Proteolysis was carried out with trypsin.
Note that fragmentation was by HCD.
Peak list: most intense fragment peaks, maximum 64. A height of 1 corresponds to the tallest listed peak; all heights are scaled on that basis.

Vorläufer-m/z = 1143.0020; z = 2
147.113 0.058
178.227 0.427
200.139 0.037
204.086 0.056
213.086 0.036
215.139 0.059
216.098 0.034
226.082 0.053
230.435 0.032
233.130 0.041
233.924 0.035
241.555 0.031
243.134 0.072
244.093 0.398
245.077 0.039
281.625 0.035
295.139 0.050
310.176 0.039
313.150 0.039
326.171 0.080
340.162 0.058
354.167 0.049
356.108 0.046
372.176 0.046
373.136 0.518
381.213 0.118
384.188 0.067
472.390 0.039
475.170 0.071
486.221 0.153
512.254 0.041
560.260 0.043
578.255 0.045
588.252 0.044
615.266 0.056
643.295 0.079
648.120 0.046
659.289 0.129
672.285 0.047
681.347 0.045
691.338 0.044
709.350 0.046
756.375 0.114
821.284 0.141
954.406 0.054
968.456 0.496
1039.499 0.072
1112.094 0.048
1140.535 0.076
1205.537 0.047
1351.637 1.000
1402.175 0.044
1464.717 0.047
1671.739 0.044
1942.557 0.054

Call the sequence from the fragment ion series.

Converting the precursor at m/z 1143.0020 (2+) to neutral mass gives 2283.989 Da.

y series, reading in from the C-terminus, initial value water plus a proton (19.018):
y1 147.113: +128.095 = K
y2 310.176: +163.063 = Y
y3 381.213: +71.037 = A
y5 643.295: +262.082 = maybe C(+45.99) + L/I, or D + F, or D + M(+15.99), or M + M; order not shown
y6 756.375: +113.080 = L/I
y8 968.456: +212.081 = maybe D + P; order not shown
y9 1039.499: +71.043 = A
y10 1140.535: +101.036 = T
y12 1351.637: +211.102 = maybe N + P; order not shown
y13 1464.717: +113.080 = L/I
The last y ion falls 820.28 short of MH+, which corresponds to a gap that this step does not resolve

b series (read from the N-terminus; start 1.007, a proton):
b2 244.093: +243.086 = maybe D + Q, or E + N, or G + W; order not shown
b3 373.136: +129.043 = E
b4 486.221: +113.085 = L/I
b5 615.266: +129.045 = E
b6 672.285: +57.019 = G
b7 821.284: +148.999 = C(+45.99)

Reading, N- to C-terminus: <243.086>ELEGC(+45.99)L<211.102>TA<212.081>L<262.082>AYK (unresolved stretches are given as masses). L stands for leucine or isoleucine, which have the same mass.

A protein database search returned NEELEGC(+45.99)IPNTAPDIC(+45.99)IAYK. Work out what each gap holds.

243.086: NE, 243.086 by calculation
211.102: PN, 211.096 by calculation
212.081: PD, 212.080 by calculation
262.082: C(+45.99)I, 262.081 by calculation
The whole peptide comes to 2283.988 Da, against 2283.989 measured.

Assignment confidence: 0.99
Peaks accounted for:
m/z 147.11: y1
m/z 310.18: y2
m/z 381.21: y3
m/z 643.30: y5
m/z 756.38: y6
m/z 968.46: y8
m/z 1039.50: y9
m/z 1140.54: y10
m/z 1351.64: y12
m/z 1464.72: y13
m/z 244.09: b2
m/z 373.14: b3
m/z 486.22: b4
m/z 615.27: b5
m/z 672.29: b6
m/z 821.28: b7
m/z 226.08: b2-H2O
m/z 356.11: b3-NH3
m/z 216.10: a2
m/z 213.09: internal PD
m/z 215.14: internal EL-CO
m/z 243.13: internal EL
m/z 295.14: internal PNT-H2O
m/z 313.15: internal PNT
m/z 326.17: internal PDI
m/z 354.17: internal EEL-H2O
m/z 372.18: internal EEL
m/z 384.19: internal PNTA
m/z 475.17: internal PDIC(+45.99)
m/z 588.25: internal PDIC(+45.99)I
m/z 659.29: internal PDIC(+45.99)IA